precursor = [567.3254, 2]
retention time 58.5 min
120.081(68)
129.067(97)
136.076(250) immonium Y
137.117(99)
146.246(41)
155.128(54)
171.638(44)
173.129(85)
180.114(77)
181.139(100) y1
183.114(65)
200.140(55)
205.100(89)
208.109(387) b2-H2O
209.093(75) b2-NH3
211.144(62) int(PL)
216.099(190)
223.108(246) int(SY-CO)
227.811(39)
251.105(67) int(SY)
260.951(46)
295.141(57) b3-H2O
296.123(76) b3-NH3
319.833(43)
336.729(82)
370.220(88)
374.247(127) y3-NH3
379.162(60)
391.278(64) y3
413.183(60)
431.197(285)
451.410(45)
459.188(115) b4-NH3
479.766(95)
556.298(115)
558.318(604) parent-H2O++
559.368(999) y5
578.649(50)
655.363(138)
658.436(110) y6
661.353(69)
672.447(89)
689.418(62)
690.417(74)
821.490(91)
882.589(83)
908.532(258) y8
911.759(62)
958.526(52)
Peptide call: QPSYVPAPLR[Label:13C(6)] (prob. 0.99)
Elemental formula: C46[13C]6H82N14O14 | Theoretical neutral mass: 1132.6336 Da | Error: +2.3 ppm | Cleavages seen: 5 of 9 | Protein's organism: Homo sapiens | Neutral mass: 1132.636 Da | Residues the ladder does not order: Q1-P2, S3-Y4, P6-A7, P8-L9

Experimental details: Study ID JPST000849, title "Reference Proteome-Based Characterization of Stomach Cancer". The sample originates from Homo sapiens. Conditions of this sample: strain: MKN-74; material: cells; health: stomach cancer; fraction: fraction 7. Enzyme: trypsin. Precursors were fragmented using HCD; instrument: Q Exactive.